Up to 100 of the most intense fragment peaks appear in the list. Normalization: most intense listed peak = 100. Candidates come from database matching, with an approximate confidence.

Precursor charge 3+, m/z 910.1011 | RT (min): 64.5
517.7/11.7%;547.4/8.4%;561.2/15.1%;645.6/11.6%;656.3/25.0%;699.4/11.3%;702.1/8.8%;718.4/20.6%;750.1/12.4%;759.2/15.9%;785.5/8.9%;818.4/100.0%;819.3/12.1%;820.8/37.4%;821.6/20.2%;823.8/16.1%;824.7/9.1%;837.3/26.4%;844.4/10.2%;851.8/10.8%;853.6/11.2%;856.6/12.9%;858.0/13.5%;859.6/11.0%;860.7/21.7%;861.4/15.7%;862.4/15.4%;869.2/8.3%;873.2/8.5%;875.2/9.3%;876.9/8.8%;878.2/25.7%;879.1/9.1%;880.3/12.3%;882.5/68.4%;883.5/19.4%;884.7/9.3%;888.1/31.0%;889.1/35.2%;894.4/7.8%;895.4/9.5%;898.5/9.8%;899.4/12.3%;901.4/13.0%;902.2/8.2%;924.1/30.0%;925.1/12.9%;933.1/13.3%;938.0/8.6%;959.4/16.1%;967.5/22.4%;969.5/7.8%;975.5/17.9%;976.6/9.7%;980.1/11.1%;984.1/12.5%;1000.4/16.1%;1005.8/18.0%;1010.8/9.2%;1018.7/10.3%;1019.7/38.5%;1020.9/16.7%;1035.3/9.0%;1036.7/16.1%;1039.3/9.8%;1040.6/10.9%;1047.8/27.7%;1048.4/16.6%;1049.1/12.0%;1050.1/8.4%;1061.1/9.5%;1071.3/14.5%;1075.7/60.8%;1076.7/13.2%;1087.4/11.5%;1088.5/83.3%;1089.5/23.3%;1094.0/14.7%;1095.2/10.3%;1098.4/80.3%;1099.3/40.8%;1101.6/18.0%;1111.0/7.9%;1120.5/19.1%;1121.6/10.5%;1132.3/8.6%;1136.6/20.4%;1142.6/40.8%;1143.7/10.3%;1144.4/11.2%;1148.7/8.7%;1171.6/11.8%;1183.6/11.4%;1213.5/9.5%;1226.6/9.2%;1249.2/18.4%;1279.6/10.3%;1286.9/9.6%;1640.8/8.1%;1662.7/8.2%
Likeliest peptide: (tmt)-DLQEEMLPGSSEDWPEPQGAAGR
Match confidence: fairly confident, 90%
PTMs: a TMT 6/10/11-plex tag on the N-terminus; Chemical formula: C113[13C]4H179N30[15N]O42S; Matched intensity: 21%; Cleavages seen: 9 of 22; Taxon: Mus musculus; Residues the ladder does not order: D1-E5, P8-E12, D13-W14, P17-A20, G22-R23
Annotated peaks: 656.3: y7; 785.5: y8; 820.8: y16++; 844.4: b5; 882.5: y9; 883.5: y9 13C; 924.1: b14++; 975.5: b6; 976.6: b6 13C; 1088.5: b7; 1089.5: b7 13C; 1183.6: y11; 1213.5: b20++; 1249.2: b21++; 1640.8: y16

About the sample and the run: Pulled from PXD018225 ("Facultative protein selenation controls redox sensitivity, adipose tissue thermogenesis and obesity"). The sample analysed here came from Mus musculus. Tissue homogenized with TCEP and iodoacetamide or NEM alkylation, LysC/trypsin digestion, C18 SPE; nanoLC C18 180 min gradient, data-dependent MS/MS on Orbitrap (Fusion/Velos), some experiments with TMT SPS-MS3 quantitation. Protease used: trypsin. These are CID spectra acquired on LTQ Orbitrap Velos. Expect fragment mass errors of up to 0.5 m/z.